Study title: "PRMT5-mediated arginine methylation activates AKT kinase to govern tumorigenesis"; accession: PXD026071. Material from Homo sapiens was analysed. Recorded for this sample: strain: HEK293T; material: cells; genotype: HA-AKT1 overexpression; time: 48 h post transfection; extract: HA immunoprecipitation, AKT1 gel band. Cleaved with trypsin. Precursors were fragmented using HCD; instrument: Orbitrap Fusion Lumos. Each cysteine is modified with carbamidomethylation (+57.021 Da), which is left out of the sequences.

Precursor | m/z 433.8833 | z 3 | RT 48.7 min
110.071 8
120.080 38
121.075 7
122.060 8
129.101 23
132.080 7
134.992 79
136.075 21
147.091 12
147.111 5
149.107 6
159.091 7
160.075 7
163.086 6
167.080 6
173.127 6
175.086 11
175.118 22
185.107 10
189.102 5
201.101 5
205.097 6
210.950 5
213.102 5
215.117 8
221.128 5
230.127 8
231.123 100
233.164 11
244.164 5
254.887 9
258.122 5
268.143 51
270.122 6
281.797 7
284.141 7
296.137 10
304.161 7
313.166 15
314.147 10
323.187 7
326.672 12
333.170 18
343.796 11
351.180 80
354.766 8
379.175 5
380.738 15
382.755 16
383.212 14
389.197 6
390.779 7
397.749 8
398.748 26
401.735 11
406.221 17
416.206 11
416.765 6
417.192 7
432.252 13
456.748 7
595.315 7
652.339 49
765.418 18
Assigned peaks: y5 (652.339), F immonium (120.080), y1 (175.118), Y immonium (136.075), y6 (765.418), y6^2 (383.212), y3 (432.252), y5^2 (326.672), y4 (595.315), y2 (304.161), y7^2 (456.748)
Peptide candidates:
#1 NDGTFIGYKER (0.99)
Elemental formula: C57H86N16O19; Error: +2.0 ppm; Share of listed intensity explained: 22%; Backbone bonds with an ion: 7 of 10; From protein: RAC-alpha serine/threonine-protein kinase (AKT1, P31749); Residues: 31-41; Measured neutral mass: 1298.628 Da; Residues the ladder does not order: N1-T4